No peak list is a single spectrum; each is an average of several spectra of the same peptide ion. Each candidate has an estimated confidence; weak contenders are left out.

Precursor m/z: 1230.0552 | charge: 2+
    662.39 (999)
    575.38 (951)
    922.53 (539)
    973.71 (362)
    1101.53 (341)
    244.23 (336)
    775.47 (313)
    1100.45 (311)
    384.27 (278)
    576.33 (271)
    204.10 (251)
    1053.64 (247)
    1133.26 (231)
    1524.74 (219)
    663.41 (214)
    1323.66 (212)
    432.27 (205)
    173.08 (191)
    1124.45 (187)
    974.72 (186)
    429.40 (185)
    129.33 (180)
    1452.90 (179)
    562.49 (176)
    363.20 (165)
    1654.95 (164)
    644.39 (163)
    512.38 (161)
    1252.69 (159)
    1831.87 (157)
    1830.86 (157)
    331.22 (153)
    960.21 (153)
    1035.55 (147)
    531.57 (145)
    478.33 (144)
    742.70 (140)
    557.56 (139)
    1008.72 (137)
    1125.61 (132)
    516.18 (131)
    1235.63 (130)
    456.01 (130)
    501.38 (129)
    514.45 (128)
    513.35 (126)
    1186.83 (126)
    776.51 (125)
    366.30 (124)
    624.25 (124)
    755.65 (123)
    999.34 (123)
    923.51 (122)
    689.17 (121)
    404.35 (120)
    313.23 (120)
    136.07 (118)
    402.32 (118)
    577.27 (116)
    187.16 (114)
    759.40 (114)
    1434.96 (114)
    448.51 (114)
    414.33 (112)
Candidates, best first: {"DGAVSAQGSYAEAQAMFLSPDESK": 0.98}
Mods: none; Chemical formula: C104H159N27O40S; Bonds covered: 15 of 23; Order not fixed by the main ion series: D1-G2, V4-A6, G8-A11, E22-K24
Marked peaks:
136.07,Imm-Y
173.08,b2
244.23,b3
363.20,y3
402.32,a5
478.33,y4
501.38,b6
575.38,y5
576.33,y5+i
644.39,y6-18
662.39,y6
663.41,y6+i
775.47,y7
776.51,y7+i
922.53,y8
923.51,y8+i
1035.55,y9-18
1053.64,y9
1124.45,y10
1125.61,y10+i
1235.63,y11-17
1252.69,y11
1323.66,y12
1452.90,y13
1830.86,y17
1831.87,y17+i

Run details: Organism(s): Zea mays. MS/MS fragmentation: HCD. Fragments were measured at unit resolution, so match them within 0.5 m/z.